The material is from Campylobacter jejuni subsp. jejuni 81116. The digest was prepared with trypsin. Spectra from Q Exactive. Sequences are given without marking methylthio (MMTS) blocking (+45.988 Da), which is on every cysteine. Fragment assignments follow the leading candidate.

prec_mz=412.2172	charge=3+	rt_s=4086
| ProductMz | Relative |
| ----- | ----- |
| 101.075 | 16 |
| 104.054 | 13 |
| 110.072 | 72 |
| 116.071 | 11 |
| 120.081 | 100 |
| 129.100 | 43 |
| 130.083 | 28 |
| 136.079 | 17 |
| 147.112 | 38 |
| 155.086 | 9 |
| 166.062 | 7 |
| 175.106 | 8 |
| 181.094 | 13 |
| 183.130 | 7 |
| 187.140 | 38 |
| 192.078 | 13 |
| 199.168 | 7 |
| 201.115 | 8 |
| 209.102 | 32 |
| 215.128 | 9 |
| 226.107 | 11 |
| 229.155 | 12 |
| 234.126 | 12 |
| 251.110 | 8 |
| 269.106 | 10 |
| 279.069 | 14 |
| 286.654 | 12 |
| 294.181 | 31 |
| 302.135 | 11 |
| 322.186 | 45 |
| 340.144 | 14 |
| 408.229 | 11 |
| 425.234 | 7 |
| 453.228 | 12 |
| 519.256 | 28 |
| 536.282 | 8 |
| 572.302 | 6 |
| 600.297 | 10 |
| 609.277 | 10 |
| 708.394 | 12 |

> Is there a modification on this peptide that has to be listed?
None.

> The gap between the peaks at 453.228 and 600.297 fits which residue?
The gap comes to 147.069. The residue that fits is phenylalanine (F), residue mass 147.068.

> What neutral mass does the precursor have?
M = (m/z − 1.00728) × 3 = 1233.630 Da.

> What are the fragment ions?
y1 = 147.112 | y2 = 294.181 | y3 = 408.229 | y4 = 536.282 | b3 = 322.186 | b4 = 453.228 | b5 = 600.297 | y4-NH3 = 519.256 | a4 = 425.234 | a5 = 572.302 | int AH = 209.102 | int HM = 269.106 | int AHM = 340.144 | imm. M = 104.054 | imm. H = 110.072 | imm. F = 120.081

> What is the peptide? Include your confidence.
LAHMFVQNFK
Confidence: 0.99
Lower-ranked matches: none

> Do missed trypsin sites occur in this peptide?
There are none.

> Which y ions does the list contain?
y1, y2, y3 and y4.

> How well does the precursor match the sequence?
Theoretical m/z 412.2182; mass error -2.5 ppm.

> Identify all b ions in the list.
b3, b4 and b5.